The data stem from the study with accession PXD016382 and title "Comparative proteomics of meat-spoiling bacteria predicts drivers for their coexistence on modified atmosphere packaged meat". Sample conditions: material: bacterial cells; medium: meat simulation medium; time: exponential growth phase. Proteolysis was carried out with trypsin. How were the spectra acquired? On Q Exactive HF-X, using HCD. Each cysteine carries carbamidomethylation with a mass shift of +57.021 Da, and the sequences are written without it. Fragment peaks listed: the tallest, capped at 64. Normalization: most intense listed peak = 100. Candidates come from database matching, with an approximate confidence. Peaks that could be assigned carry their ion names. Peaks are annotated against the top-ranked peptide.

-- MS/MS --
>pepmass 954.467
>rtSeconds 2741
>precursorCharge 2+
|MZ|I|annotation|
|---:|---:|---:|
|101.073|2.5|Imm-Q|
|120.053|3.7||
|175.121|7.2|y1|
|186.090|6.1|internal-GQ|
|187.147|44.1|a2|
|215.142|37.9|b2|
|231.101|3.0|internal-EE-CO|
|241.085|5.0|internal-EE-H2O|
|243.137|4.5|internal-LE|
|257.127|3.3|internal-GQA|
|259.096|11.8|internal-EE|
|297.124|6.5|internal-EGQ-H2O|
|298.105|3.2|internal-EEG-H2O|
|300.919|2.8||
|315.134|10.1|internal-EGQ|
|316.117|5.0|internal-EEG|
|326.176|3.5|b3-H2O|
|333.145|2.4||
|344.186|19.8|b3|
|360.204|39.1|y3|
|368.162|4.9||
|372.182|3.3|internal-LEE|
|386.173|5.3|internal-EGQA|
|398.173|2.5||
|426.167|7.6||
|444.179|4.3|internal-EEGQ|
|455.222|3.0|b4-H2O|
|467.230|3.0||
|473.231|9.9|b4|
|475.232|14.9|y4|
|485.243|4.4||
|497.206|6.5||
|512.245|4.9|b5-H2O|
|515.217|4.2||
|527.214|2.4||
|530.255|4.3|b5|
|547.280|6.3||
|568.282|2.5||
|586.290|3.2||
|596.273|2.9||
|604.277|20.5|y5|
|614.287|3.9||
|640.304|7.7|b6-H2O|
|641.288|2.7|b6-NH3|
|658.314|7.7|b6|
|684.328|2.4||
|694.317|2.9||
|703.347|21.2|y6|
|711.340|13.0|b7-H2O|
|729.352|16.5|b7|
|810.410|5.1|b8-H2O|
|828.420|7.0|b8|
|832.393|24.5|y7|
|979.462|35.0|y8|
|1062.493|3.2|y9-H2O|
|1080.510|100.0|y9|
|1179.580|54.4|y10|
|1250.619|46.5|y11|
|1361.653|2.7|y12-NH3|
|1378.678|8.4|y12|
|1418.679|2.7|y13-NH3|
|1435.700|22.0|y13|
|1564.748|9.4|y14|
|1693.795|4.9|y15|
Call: TLEEGQAVTFEVEDGQR (prob. 99%)
PTMs: none | Explained intensity: 91% | Bond coverage: 14 of 16 | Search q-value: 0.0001 | Species: Brochothrix thermosphacta | Precursor neutral mass: 1906.919 Da | Stretches of unproven order: T1-L2, G15-Q16